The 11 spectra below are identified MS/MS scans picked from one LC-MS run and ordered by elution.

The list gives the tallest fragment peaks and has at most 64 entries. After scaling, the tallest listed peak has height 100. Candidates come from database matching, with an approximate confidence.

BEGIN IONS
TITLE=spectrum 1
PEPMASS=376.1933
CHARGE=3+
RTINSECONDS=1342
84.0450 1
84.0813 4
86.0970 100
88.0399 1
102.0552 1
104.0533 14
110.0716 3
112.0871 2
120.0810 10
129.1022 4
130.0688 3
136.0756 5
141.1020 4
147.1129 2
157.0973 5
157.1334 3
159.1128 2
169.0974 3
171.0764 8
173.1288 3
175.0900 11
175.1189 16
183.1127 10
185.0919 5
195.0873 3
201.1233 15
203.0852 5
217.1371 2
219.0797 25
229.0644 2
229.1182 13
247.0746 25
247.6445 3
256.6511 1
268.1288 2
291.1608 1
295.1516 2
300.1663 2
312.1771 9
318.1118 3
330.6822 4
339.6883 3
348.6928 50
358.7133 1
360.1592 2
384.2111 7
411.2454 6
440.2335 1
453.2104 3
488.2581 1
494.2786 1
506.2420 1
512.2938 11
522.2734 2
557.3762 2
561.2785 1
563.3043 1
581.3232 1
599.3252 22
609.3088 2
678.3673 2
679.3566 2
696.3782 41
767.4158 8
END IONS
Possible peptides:
- LDMAPSTVHR	very strong
Formula: C47H79N15O15S
Observed mass: 1125.558 Da
Peaks accounted for:
86.0970  immonium L/I
88.0399  immonium D
104.0533  immonium M
110.0716  immonium H
112.0871  immonium R-NH3
141.1020  int AP-CO
157.0973  int PS-CO
169.0974  int AP
175.0900  int MA-CO
175.1189  y1
185.0919  int PS
201.1233  a2
203.0852  int MA
219.0797  int DM-CO
229.1182  b2
247.0746  int DM
247.6445  y4-H2O++
256.6511  y4++
291.1608  y5-H2O++
295.1516  y2-NH3
300.1663  y5++
312.1771  y2
318.1118  int DMA
339.6883  y6-H2O++
348.6928  y6++
360.1592  b3
384.2111  y7++
411.2454  y3
494.2786  y4-H2O
512.2938  y4
599.3252  y5
678.3673  y6-H2O
679.3566  y6-NH3
696.3782  y6
767.4158  y7

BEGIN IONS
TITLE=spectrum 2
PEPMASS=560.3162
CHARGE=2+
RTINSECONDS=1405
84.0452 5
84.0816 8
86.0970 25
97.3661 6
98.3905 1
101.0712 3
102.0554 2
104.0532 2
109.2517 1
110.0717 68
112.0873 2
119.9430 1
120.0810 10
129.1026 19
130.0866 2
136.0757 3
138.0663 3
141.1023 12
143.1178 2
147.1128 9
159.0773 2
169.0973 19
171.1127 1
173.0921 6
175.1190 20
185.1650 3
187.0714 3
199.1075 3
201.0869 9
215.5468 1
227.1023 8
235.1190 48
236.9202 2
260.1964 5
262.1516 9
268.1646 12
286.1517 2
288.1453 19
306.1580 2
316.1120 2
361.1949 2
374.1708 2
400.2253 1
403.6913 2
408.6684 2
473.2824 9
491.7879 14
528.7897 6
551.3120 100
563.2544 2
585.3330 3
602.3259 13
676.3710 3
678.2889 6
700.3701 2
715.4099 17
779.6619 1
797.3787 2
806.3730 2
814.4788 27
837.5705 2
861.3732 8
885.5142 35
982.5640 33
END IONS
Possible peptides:
- HPAVIEAVQR	very strong
Formula: C49H82N16O14
Observed mass: 1118.618 Da
Peaks accounted for:
84.0452  immonium E-H2O
86.0970  immonium L/I
101.0712  immonium Q
102.0554  immonium E
110.0717  immonium H
112.0873  immonium R-NH3
141.1023  int PA-CO
143.1178  int AV-CO
169.0973  int PA
171.1127  int AV
173.0921  int EA-CO
175.1190  y1
201.0869  int EA
235.1190  b2
268.1646  int PAV
286.1517  y2-NH3
288.1453  b3-H2O
306.1580  b3
400.2253  b8-H2O++
473.2824  y4
491.7879  y9++
551.3120  prec-H2O++
602.3259  y5
715.4099  y6
814.4788  y7
885.5142  y8
982.5640  y9

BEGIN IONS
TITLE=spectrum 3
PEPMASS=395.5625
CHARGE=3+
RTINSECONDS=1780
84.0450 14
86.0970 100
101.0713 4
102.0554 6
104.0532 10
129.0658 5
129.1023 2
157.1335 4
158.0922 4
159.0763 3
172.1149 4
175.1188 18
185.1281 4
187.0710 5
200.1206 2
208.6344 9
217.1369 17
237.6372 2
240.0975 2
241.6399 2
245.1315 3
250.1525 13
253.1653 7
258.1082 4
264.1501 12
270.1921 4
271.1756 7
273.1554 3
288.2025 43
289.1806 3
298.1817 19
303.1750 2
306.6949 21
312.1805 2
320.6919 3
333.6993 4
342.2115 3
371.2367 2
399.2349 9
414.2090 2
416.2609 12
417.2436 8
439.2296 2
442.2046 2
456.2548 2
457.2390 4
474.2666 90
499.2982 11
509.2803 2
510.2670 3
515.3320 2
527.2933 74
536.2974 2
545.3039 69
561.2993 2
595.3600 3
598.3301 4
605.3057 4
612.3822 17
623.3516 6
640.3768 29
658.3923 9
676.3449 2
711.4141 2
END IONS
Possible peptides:
- LREQLAGELR	very strong
Formula: C50H89N17O16
Observed mass: 1183.666 Da
Peaks accounted for:
84.0450  immonium E-H2O
86.0970  immonium L/I
101.0713  immonium Q
102.0554  immonium E
129.0658  int AG
157.1335  int LA-CO
158.0922  y1-NH3
159.0763  int GE-CO
175.1188  y1
185.1281  int LA
187.0710  int GE
200.1206  b3++
237.6372  y4++
240.0975  int EQ-H2O
253.1653  b2-NH3
258.1082  int EQ
264.1501  b4++
270.1921  b2
271.1756  y2-NH3
273.1554  y5++
288.2025  y2
312.1805  b5-NH3++
320.6919  b5++
371.2367  a3
399.2349  b3
414.2090  int REQ
417.2436  y3
456.2548  y4-H2O
457.2390  y4-NH3
474.2666  y4
499.2982  a4
509.2803  b4-H2O
510.2670  b4-NH3
527.2933  b4
536.2974  y9++
545.3039  y5
612.3822  a5
623.3516  b5-NH3
640.3768  b5
658.3923  y6
711.4141  b6

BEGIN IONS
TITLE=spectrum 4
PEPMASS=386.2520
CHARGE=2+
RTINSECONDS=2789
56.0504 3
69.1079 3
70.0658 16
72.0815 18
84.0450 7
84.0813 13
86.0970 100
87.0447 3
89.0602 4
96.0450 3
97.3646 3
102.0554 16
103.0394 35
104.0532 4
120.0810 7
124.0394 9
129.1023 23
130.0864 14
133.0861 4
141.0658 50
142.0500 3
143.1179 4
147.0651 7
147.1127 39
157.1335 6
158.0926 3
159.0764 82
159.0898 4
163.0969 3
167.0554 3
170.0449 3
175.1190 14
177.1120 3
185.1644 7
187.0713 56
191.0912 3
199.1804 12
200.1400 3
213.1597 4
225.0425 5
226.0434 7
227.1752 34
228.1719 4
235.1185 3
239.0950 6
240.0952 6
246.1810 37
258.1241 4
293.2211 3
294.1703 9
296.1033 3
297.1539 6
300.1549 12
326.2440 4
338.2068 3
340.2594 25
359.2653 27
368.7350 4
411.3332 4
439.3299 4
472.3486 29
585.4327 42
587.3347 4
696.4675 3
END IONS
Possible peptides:
- GELLLVK	very strong
Formula: C36H66N8O10
Observed mass: 770.489 Da
Peaks accounted for:
72.0815  immonium V
84.0450  immonium E-H2O
84.0813  immonium K-NH3
86.0970  immonium L/I
102.0554  immonium E
129.1023  y1-H2O
130.0864  y1-NH3
147.1127  y1
159.0764  a2
185.1644  int LV-CO
187.0713  b2
199.1804  int LL-CO
213.1597  int LV
227.1752  int LL
228.1719  y2-H2O
246.1810  y2
293.2211  y5++
300.1549  b3
326.2440  int LLV
340.2594  int LLL
359.2653  y3
439.3299  int LLLV
472.3486  y4
585.4327  y5
696.4675  y6-H2O

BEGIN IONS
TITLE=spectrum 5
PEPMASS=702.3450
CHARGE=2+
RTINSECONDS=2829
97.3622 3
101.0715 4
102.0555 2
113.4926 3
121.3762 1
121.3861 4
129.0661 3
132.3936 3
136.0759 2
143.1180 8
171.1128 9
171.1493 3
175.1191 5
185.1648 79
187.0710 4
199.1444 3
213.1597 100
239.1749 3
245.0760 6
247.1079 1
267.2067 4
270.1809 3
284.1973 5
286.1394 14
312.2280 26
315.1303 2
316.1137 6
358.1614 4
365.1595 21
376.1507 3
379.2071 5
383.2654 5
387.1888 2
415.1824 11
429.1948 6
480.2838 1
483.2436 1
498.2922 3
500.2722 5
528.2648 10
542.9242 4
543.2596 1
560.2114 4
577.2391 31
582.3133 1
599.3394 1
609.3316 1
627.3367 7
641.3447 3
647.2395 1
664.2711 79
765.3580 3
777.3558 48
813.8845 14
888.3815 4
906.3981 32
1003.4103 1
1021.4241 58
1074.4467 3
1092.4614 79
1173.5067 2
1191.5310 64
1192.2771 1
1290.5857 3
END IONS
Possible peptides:
- LVVADEISPDSCR	strong
Observed mass: 1402.675 Da
Peaks accounted for:
102.0555  immonium E
143.1180  int VA-CO
171.1128  int VA
171.1493  int VV-CO
175.1191  y1
185.1648  a2
187.0710  int AD
199.1444  int VV
213.1597  b2
245.0760  int DE
270.1809  int VVA
286.1394  int VAD
312.2280  b3
316.1137  int ADE
358.1614  int DEI
365.1595  y3
383.2654  b4
415.1824  int VADE
429.1948  int ADEI
480.2838  b5-H2O
498.2922  b5
560.2114  y5-NH3
577.2391  y5
599.3394  a6
627.3367  b6
647.2395  y6-NH3
664.2711  y6
777.3558  y7
888.3815  y8-H2O
906.3981  y8
1003.4103  y9-H2O
1021.4241  y9
1074.4467  y10-H2O
1092.4614  y10
1191.5310  y11

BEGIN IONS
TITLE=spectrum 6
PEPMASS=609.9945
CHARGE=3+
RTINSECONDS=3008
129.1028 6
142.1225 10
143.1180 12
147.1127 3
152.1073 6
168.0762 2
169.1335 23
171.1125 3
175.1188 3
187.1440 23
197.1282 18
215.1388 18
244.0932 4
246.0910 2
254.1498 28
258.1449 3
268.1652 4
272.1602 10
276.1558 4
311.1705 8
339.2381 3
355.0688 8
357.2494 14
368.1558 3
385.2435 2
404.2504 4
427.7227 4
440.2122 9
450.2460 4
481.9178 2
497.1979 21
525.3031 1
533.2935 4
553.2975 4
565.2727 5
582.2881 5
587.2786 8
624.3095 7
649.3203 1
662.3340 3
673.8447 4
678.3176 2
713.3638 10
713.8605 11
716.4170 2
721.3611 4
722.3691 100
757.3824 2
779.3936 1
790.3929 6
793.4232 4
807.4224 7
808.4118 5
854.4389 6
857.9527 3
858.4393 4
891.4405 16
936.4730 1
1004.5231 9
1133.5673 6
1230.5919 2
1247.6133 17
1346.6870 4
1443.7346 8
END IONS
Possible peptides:
- LTGIPVNELTQEEKEK	very strong
Formula: C79H134N20O29
Observed mass: 1826.962 Da
Peaks accounted for:
129.1028  y1-H2O
143.1180  int GI-CO
147.1127  y1
171.1125  int GI
187.1440  a2
197.1282  b2-H2O
215.1388  b2
244.0932  int NE
254.1498  b3-H2O
258.1449  y2-H2O
268.1652  int GIP
272.1602  b3
276.1558  y2
311.1705  int PVN
357.2494  a4
385.2435  b4
404.2504  y3
440.2122  int PVNE
533.2935  y4
553.2975  int PVNEL
624.3095  y10++
662.3340  y5
673.8447  y11++
713.3638  y12-H2O++
713.8605  y12-NH3++
722.3691  y12++
790.3929  y6
807.4224  y14++
857.9527  y15++
891.4405  y7
1004.5231  y8
1133.5673  y9
1230.5919  y10-NH3
1247.6133  y10
1346.6870  y11
1443.7346  y12
Probable second peptide in the scan: IHVNLTDPSPGLPEGER/3 at m/z 610.98, with y1 175.1188, y5 587.2786, y7 757.3824, b7 793.4232, y8 854.4389

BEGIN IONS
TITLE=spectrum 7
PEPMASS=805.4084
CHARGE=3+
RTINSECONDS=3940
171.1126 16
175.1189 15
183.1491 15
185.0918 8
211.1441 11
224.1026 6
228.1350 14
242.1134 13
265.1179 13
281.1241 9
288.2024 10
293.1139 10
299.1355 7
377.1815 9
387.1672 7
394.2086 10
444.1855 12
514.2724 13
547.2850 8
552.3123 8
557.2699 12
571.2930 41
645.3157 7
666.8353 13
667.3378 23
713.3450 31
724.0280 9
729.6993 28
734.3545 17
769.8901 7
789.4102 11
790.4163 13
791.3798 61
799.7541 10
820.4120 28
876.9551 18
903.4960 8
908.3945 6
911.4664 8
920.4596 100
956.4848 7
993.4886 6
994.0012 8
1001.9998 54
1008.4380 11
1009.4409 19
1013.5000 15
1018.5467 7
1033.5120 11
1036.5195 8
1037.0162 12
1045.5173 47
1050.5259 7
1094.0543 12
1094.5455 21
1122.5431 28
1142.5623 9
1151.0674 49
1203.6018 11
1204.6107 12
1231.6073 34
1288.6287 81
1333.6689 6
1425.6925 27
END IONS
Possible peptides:
- LGGPSYSLTLHGPTLEGYGPNQR	very strong
Formula: C107H164N30O34
Observed mass: 2413.203 Da
Peaks accounted for:
171.1126  b2
175.1189  y1
185.0918  int PS
224.1026  int GPS-H2O
228.1350  b3
242.1134  int GPS
299.1355  int GGPS
394.2086  b5-H2O
514.2724  y4
557.2699  b6-H2O
571.2930  y5
713.3450  y13++
729.6993  y20+++
734.3545  y6
769.8901  y14++
791.3798  y7
820.4120  y15++
876.9551  y16++
911.4664  y17-H2O++
993.4886  y18-NH3++
1001.9998  y18++
1033.5120  y9
1036.5195  y19-H2O++
1037.0162  y19-H2O++ isotope
1045.5173  y19++
1094.0543  y20++
1142.5623  y22-NH3++
1151.0674  y22++
1231.6073  y11
1288.6287  y12
1425.6925  y13

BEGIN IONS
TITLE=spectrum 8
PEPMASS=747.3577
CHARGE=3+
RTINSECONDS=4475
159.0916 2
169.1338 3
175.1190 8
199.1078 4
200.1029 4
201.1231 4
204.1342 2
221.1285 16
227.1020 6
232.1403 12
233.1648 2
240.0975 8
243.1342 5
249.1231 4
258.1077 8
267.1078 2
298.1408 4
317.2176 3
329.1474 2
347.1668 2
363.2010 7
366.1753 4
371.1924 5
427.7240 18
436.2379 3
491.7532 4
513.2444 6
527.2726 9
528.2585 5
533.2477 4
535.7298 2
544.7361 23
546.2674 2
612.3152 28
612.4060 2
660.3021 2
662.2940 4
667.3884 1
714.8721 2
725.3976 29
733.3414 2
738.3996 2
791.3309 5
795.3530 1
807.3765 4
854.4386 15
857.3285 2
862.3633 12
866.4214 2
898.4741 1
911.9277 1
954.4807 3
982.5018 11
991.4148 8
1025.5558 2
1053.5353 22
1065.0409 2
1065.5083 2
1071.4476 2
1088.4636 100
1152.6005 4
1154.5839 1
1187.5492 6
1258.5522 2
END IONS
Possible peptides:
- HEVFVIEQAVPEAEEWDGR	very strong
Formula: C100H146N26O33
Observed mass: 2239.051 Da
Peaks accounted for:
159.0916  immonium W
175.1190  y1
199.1078  int PE-CO
200.1029  int QA
227.1020  int PE
232.1403  y2
240.0975  int EQ-H2O
243.1342  int IE
258.1077  int EQ
267.1078  b2
298.1408  int PEA
329.1474  int EQA
347.1668  y3
363.2010  b6++
366.1753  b3
371.1924  int IEQ
427.7240  b7++
491.7532  b8++
513.2444  b4
527.2726  b9++
533.2477  y4
535.7298  y9-H2O++
544.7361  y9++
612.3152  b5
662.2940  y5
725.3976  b6
791.3309  y6
854.4386  b7
862.3633  y7
982.5018  b8
991.4148  y8
1053.5353  b9
1071.4476  y9-NH3
1088.4636  y9
1152.6005  b10
1258.5522  y11

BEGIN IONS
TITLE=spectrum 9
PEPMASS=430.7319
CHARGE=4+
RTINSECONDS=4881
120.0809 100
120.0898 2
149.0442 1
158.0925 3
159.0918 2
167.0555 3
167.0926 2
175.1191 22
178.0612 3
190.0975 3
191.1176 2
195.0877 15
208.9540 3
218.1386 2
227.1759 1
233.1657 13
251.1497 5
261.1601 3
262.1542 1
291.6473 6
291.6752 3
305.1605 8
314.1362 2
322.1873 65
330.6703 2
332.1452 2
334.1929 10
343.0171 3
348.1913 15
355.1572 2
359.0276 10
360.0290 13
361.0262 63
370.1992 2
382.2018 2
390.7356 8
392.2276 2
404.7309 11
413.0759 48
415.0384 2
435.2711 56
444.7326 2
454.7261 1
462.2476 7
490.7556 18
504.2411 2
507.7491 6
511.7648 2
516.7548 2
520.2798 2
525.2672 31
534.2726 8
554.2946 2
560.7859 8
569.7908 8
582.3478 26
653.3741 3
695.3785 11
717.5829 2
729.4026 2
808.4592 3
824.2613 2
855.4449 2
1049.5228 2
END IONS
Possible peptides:
- GHHLHLIDGSAFIFR	very strong
Formula: C80H118N24O19
Observed mass: 1718.898 Da
Peaks accounted for:
120.0809  immonium F
158.0925  y1-NH3
167.0926  a2
175.1191  y1
195.0877  b2
218.1386  y3++
227.1759  int LI
233.1657  int FI-CO
251.1497  int HL
261.1601  int FI
291.6473  b5++
291.6752  y4++
305.1605  y2-NH3
314.1362  b3-H2O
322.1873  y2
332.1452  b3
348.1913  b6++
404.7309  b7++
435.2711  y3
462.2476  b8++
490.7556  b9++
525.2672  b10-H2O++
534.2726  b10++
560.7859  b11-H2O++
569.7908  b11++
582.3478  y4
653.3741  y5
695.3785  b6
808.4592  b7
1049.5228  b10-H2O

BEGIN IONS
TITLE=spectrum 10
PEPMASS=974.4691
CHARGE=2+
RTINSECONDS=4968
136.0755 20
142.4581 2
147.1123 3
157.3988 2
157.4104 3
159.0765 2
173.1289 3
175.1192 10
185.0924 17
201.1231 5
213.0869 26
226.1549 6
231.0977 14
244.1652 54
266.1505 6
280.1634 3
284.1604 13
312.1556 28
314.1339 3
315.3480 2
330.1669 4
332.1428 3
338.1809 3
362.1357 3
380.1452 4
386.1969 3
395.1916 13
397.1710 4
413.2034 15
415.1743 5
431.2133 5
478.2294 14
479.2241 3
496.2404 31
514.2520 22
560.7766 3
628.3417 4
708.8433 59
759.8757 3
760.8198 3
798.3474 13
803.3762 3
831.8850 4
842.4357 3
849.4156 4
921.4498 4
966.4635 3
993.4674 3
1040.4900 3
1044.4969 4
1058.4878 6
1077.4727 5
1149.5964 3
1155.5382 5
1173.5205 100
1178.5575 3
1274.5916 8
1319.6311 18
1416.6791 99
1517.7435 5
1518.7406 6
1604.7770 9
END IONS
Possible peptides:
- ETVTTPPTSWNDLFDPK	strong
Formula: C88H130N20O30
Observed mass: 1946.924 Da
Peaks accounted for:
147.1123  y1
173.1289  int TV-CO
201.1231  int TV
213.0869  b2-H2O
226.1549  y2-H2O
231.0977  b2
244.1652  y2
312.1556  b3-H2O
330.1669  b3
413.2034  b4-H2O
431.2133  b4
514.2520  b5-H2O
708.8433  y12++
1319.6311  y11
1416.6791  y12

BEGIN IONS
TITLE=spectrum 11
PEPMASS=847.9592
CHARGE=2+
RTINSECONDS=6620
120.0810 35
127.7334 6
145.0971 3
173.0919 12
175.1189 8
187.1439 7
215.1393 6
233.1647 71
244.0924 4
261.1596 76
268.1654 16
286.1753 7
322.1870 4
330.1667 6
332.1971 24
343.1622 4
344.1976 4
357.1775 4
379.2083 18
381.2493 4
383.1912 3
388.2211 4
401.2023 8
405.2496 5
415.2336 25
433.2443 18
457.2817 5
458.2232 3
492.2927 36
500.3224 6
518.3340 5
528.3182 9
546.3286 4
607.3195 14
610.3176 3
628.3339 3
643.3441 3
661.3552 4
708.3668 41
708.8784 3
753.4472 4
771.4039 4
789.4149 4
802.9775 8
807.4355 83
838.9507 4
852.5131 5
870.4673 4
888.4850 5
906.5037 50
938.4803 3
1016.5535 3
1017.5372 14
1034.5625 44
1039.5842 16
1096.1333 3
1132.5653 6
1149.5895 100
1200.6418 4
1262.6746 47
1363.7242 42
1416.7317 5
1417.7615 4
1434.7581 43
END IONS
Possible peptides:
- FLATLDQVVTDLGFR	very strong
Formula: C78H123N19O23
Observed mass: 1693.904 Da
Peaks accounted for:
120.0810  immonium F
145.0971  int AT-CO
173.0919  int AT
175.1189  y1
187.1439  int TL-CO
215.1393  int TL
233.1647  a2
244.0924  int DQ
261.1596  b2
268.1654  int LAT-H2O
286.1753  int LAT
322.1870  y2
330.1667  int TLD
332.1971  b3
343.1622  int DQV
357.1775  int LDQ
379.2083  y3
401.2023  int ATLD
405.2496  a4
415.2336  b4-H2O
433.2443  b4
458.2232  int TLDQ
492.2927  y4
518.3340  a5
528.3182  b5-H2O
546.3286  b5
607.3195  y5
643.3441  b6-H2O
661.3552  b6
708.3668  y6
708.8784  y13-H2O++
771.4039  b7-H2O
789.4149  b7
807.4355  y7
838.9507  prec-H2O++
870.4673  b8-H2O
888.4850  b8
906.5037  y8
1016.5535  y9-H2O
1017.5372  y9-NH3
1034.5625  y9
1132.5653  y10-NH3
1149.5895  y10
1262.6746  y11
1363.7242  y12
1434.7581  y13

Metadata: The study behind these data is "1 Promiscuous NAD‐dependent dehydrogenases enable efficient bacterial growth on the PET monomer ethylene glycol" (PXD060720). Biological source: Paracoccus denitrificans SD1. Sample conditions: material: cells. The proteins had been digested by trypsin. Acquisition details: instrument Orbitrap Exploris 480, fragmentation HCD.